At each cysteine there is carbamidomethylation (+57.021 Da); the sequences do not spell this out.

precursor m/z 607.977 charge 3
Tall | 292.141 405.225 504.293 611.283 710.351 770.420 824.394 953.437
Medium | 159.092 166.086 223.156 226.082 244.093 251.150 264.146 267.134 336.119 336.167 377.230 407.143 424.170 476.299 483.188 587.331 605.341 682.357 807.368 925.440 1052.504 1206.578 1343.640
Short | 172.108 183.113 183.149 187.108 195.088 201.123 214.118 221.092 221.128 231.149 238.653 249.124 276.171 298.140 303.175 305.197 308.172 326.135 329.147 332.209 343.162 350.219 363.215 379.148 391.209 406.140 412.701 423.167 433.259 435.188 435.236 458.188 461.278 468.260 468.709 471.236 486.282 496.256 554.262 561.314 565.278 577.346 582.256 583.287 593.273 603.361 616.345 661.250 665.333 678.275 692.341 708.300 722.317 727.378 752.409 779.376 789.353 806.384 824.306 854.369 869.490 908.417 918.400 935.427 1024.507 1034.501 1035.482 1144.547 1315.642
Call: KFGYDVNEVPGHIVTF (high, 99%)
Intensity explained: 77% | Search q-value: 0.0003 | Neutral mass: 1820.909 Da | Residues the ladder does not order: G3-Y4, P10-G11, I13-V14
Ion assignments: y(1) +F 166.086, y(2) +T 267.134, y(5) +HIV 616.345, y(7) +PG 770.420, y(8) +V 869.490, y(15)³⁺ 565.278, b(2) +KF 276.171, b(4) +GY 496.256, b(5) +D 611.283, b(6) +V 710.351, b(7) +N 824.394, b(7)²⁺ 412.701, b(8) +E 953.437, b(9) +V 1052.504, b(11) +PG 1206.578, b(12) +H 1343.640, y(2)-H2O 249.124, y(4)-H2O 461.278, y(7)-H2O 752.409, b(5)-H2O 593.273, b(6)-H2O 692.341, b(7)-H2O 806.384, b(7)-NH3 807.368, b(8)-H2O 935.427, b(8)-NH3²⁺ 468.709, b(9)-H2O 1034.501, b(9)-NH3 1035.482, a(3) 305.197, a(4) 468.260, a(5) 583.287, a(6) 682.357, a(8) 925.440, a(9) 1024.507, a(12) 1315.642, internal VT-H2O 183.113, internal GH 195.088, internal VT 201.123, internal VN 214.118, internal GY 221.092, internal HI-CO 223.156, internal NE-H2O 226.082, internal NE 244.093, internal HI 251.150, internal PGH 292.141, internal GHI 308.172, internal DVN 329.147, internal GYD 336.119, internal VNE 343.162, internal HIV 350.219, internal VPGH 391.209, internal PGHI 405.225, internal GYDV 435.188, internal DVNE 458.188, internal FGYD 483.188, internal PGHIV 504.293, internal PGHIVT 605.341

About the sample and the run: Taxon: Caenorhabditis elegans. Experimental condition: strain: syp-4::ha(ie29); gfp::cosa-1(meIs8); genotype: HA-tagged SYP-4, GFP-tagged COSA-1; material: meiotic nuclei from germline; time: young adult (48 hours after L1); medium: peptone-enriched nematode growth medium with E. coli OP50; treatment: bait: anti-HA antibody (SYP-4::HA); extract: anti-HA immunoprecipitation, in-gel digestion. Proteins were proteolysed with chymotrypsin.